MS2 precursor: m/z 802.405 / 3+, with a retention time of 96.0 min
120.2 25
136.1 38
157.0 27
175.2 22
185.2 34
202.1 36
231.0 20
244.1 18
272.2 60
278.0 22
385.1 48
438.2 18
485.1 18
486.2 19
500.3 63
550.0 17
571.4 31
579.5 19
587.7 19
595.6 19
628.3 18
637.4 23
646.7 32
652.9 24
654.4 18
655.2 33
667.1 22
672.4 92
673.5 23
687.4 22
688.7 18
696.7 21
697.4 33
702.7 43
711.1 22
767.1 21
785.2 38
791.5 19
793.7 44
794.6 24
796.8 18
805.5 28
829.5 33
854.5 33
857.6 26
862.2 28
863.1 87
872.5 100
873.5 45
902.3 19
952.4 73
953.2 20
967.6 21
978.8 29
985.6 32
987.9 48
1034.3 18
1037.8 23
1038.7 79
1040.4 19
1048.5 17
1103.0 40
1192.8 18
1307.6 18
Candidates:
#1 SNETATFDRVADIIAETADIPR (99%)
Molecular formula: C102H165N29O38 | Monoisotopic mass: 2404.1870 Da | Bond coverage: 12 of 21 | Observed mass: 2404.193 Da | Order not fixed by the main ion series: S1-N2, E3-T4, T6-D12, A15-E16
Annotation: 120.2 -> imm F; 175.2 -> y1+; 202.1 -> b2+; 272.2 -> y2+; 385.1 -> y3+; 486.2 -> b5-NH3+; 500.3 -> y4+; 550.0 -> y10++; 571.4 -> y5+; 654.4 -> b12++; 672.4 -> y6+; 673.5 -> y6+ M+1; 711.1 -> b13++; 854.5 -> y8-H2O+; 872.5 -> y8+; 873.5 -> y8+ M+1; 952.4 -> y17++; 985.6 -> y9+; 987.9 -> y18++; 1103.0 -> y20++; 1307.6 -> b12+

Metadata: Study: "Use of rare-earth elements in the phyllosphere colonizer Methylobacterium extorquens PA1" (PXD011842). Sample organism: Methylorubrum extorquens PA1. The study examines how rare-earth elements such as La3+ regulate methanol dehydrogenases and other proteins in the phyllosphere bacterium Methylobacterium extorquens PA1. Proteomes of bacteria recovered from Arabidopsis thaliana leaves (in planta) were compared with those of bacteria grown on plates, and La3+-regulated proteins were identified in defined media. Sample conditions: strain: PA1; material: bacterial cells. The protein sample was treated with trypsin for digestion. Recorded with HCD fragmentation (instrument: Orbitrap Fusion). Fragment masses are of low resolution, good to about 0.5 m/z.